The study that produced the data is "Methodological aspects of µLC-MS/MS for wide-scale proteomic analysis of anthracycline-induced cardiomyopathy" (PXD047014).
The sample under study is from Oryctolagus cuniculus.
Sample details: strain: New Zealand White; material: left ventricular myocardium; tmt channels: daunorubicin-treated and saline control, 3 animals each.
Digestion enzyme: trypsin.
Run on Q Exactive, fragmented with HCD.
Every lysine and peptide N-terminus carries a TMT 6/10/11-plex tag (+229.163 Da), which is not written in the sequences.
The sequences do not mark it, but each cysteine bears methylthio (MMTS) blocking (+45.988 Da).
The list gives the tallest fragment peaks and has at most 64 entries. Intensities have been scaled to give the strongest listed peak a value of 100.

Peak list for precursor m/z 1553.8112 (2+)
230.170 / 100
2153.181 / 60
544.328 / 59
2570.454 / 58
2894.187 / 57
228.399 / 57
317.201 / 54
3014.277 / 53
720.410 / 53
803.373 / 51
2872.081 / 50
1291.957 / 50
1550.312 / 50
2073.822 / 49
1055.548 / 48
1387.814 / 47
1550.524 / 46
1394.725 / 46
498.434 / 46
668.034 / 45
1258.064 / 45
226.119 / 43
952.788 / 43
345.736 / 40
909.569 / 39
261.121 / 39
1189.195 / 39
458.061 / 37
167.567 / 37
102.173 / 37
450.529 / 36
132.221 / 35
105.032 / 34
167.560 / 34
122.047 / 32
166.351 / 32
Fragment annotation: 230.170 (tag ion) | 317.201 (b1) | 544.328 (b3) | 720.410 (y4) | 1055.548 (b8)
Peptide call: SINPDEAVAYGAAVQAAILMGDQSEK
P(correct): 60%
Other candidates: none found